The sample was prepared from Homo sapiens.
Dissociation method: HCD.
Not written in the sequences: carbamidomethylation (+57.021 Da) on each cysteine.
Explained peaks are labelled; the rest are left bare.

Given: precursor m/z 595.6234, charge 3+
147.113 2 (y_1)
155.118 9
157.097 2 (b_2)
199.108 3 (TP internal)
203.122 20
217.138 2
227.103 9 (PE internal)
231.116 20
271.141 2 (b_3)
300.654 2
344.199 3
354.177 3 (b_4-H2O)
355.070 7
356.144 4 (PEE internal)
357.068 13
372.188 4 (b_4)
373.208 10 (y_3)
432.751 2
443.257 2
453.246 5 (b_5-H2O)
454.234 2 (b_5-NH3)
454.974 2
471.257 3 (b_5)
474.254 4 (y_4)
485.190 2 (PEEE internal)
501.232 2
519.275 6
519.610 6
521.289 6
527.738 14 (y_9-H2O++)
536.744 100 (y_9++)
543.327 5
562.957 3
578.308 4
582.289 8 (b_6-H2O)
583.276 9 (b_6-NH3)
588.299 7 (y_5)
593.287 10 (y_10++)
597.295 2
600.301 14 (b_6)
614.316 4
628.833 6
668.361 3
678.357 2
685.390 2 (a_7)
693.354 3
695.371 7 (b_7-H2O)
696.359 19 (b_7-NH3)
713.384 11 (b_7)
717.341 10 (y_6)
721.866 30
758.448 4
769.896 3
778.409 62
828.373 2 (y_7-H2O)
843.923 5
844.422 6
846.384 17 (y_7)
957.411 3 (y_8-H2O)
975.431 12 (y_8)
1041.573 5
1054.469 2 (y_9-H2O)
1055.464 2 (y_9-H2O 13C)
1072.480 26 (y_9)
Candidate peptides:
1. VGNTVELPEEENTPEK [99%]
Modified residues: none; Elemental formula: C75H121N19O31; Calculated monoisotopic mass: 1783.8476 Da; Precursor neutral mass: 1783.848 Da; Residues the ladder does not order: V1-G2, P14-E15